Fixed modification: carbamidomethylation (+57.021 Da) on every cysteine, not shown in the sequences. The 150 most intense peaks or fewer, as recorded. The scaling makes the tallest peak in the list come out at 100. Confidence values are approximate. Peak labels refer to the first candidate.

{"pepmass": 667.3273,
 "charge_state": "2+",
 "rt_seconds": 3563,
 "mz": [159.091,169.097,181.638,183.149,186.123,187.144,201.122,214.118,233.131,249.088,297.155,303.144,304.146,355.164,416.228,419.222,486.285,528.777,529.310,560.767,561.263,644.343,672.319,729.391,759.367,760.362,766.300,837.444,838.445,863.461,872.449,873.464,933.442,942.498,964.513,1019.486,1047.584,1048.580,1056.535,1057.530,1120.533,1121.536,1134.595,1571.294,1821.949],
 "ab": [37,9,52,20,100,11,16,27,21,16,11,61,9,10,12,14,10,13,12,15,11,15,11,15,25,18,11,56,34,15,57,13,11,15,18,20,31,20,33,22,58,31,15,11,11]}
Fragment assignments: a(2) at 186.12 | y(2) at 303.14 | y(9) at 1120.53 | y(7) at 872.45 | y(9)-CH4SO at 1056.54 | y(9) isotope at 1121.54 | b(2) at 214.12 | y(6) at 759.37 | y(9)-CH4SO isotope at 1057.53 | y(8) at 1019.49 | int(VT) at 201.12 | int(TM(ox)) at 249.09 | y(5) at 644.34 | y(9)²⁺ at 560.77 | y(4) at 529.31 | y(3) at 416.23 | b(3)-H2O at 297.16 | y(2) isotope at 304.15
Putative peptide: NVTM(ox)IDDLIHF (prob. 0.99)
Modifications: oxidation on M4; Elemental formula: C59H92N14O19S; Calculated mass: 1332.6384 Da; Mass error: +1.2 ppm; Share of listed intensity explained: 51%; Source protein: Cytochrome b-c1 complex subunit 1, mitochondrial (COR1, P07256); Species: Saccharomyces cerevisiae; Measured neutral mass: 1332.640 Da; Specificity: one end was not made by the enzyme; Residues the ladder does not order: N1-V2, H10-F11

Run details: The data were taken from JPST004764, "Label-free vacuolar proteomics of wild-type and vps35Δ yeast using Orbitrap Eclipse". The sample was prepared from Saccharomyces cerevisiae. The study asks which proteins, especially retromer cargoes, accumulate in the vacuole when the retromer subunit Vps35 is missing. Vacuoles were isolated from wild-type and vps35 deletion budding yeast grown to stationary phase and compared by label-free proteomics. Conditions of this sample: strain: BY4741; material: isolated vacuoles; genotype: wild type; time: stationary phase. Cleavage enzyme: trypsin. Instrument and fragmentation method: Orbitrap Eclipse, HCD.